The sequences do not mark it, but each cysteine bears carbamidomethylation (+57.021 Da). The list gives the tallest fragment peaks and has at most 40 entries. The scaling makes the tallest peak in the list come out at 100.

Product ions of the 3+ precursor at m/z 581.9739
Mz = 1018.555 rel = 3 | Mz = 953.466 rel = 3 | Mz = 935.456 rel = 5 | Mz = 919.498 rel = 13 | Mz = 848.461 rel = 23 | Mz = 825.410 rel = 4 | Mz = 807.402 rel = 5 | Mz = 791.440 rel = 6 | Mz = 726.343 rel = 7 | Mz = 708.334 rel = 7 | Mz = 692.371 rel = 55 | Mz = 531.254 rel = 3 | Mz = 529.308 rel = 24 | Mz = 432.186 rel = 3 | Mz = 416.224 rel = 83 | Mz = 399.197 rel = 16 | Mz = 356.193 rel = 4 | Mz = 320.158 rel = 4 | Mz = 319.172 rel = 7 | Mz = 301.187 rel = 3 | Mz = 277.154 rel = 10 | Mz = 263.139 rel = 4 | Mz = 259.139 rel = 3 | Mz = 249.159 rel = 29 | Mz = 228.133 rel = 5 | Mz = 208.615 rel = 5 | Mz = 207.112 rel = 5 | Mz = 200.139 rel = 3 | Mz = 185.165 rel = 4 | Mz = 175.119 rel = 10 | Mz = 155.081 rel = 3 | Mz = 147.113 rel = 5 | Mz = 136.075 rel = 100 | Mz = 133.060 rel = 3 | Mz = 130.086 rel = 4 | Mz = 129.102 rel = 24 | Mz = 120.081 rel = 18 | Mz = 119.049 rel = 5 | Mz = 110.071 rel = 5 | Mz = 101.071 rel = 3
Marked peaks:
mz,ion
175.119,y1
319.172,y3
416.224,y4
208.615,y4²⁺
529.308,y5
692.371,y6
791.440,y7
848.461,y8
919.498,y9
277.154,b2
726.343,b7
825.410,b8
953.466,b10
399.197,y4-NH3
708.334,b7-H2O
807.402,b8-H2O
935.456,b10-H2O
249.159,a2
155.081,int(PG)
228.133,int(GAV)
263.139,int(VY)
320.158,int(GVY)
136.075,imm Y
Shortlist:
1. YLYGTGAVAGVYLPGSR (prob. 99%)
Formula: C81H122N20O23
Theoretical neutral mass: 1742.8992 Da
Error: +0.4 ppm
Intensity explained: 82%
Bonds covered: 10 of 16
Precursor neutral mass: 1742.900 Da

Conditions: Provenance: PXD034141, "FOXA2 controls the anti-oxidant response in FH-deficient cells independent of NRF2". The specimen is from Mus musculus. Sample details: strain: Fh1-/- clone 1 cell line; material: cells; genotype: Fh1 knockout; time: 48 hours culture; extract: RIME immunoprecipitation, on-bead tryptic digest. Proteolytic enzyme: trypsin. Spectra were acquired by HCD fragmentation; the instrument was Q Exactive HF.